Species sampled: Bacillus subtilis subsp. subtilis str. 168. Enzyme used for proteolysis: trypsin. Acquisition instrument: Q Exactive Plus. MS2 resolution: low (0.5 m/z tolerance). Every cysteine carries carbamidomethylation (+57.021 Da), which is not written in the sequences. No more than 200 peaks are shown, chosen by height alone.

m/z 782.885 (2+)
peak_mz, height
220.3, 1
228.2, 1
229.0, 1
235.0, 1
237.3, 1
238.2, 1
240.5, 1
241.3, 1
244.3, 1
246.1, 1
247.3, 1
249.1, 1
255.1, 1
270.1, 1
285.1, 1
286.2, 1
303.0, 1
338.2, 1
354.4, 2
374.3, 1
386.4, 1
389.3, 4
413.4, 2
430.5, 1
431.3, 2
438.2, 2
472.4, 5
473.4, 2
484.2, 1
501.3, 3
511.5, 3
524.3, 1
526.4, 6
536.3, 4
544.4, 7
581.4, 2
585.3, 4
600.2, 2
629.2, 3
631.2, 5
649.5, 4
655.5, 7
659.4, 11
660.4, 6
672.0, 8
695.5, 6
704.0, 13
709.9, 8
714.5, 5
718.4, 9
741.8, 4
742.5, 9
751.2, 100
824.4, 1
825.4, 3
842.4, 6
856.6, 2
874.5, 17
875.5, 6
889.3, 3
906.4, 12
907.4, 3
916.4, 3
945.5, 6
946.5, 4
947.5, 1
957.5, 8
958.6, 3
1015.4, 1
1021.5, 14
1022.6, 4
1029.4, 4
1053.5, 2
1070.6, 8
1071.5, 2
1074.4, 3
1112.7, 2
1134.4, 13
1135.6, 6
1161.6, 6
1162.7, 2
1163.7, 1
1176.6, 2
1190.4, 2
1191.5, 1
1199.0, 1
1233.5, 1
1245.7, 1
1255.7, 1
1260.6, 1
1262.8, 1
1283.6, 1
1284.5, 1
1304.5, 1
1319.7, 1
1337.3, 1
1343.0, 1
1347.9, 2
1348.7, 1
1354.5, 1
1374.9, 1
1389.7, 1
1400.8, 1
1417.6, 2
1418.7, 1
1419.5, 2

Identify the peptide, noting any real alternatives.
#1 SASGKLDQEIM(ox)GNAK - 99%

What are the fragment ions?
389.3 -> y4, 526.4 -> b6-H2O, 536.3 -> y5, 544.4 -> b6, 649.5 -> y6, 659.4 -> b7, 704.0 -> y13(2+), 889.3 -> y8-NH3, 906.4 -> y8, 907.4 -> y8 13C, 916.4 -> b9, 1021.5 -> y9, 1022.6 -> y9 13C, 1029.4 -> b10, 1134.4 -> y10, 1135.6 -> y10 13C, 1176.6 -> b11